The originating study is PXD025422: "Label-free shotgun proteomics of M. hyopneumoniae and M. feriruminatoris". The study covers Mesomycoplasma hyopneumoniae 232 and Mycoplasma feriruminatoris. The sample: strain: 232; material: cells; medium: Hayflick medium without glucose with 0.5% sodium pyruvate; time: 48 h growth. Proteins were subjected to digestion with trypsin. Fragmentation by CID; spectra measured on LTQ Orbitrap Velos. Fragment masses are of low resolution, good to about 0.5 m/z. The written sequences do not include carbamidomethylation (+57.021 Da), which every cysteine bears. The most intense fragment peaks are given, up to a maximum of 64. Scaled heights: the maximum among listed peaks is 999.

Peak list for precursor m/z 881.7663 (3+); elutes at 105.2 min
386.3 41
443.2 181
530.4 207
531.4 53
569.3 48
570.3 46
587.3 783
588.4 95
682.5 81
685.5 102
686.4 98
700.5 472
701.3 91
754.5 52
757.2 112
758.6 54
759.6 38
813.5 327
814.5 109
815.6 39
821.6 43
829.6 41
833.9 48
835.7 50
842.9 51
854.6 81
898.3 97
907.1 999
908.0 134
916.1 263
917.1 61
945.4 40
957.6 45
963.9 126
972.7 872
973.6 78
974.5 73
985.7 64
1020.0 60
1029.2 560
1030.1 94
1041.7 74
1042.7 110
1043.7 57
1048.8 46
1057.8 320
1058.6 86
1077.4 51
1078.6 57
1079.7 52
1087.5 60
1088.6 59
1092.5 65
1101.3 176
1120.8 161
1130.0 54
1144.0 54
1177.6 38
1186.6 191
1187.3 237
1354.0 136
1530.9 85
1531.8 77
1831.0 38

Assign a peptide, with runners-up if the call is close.
SGNSFNFGYLNDTIQTAIIGSGNPR
Match confidence: confident, 99%
Other possibilities: nothing close

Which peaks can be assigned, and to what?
{"b17-H2O^2+": 907.1, "b18^2+": 972.7, "y6": 587.3, "b19^2+": 1029.2, "y7": 700.5, "y8": 813.5, "b20^2+": 1057.8, "b17^2+": 916.1, "y5": 530.4, "b23^2+": 1186.6, "y4": 443.2, "b21^2+": 1101.3, "b22-H2O^2+": 1120.8, "y8 isotope": 814.5, "y6 isotope": 588.4, "y7 isotope": 701.3, "b14": 1530.9, "b14 isotope": 1531.8, "y10": 985.7, "b10": 1087.5, "b19-H2O^2+": 1020.0, "y5 isotope": 531.4, "y16^2+": 835.7, "y6-H2O": 569.3, "b20-H2O^2+": 1048.8, "y3": 386.3, "y18^2+": 945.4, "b23-H2O^2+": 1177.6}

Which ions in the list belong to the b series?
b10, b14, b17, b18, b19, b20, b21 and b23.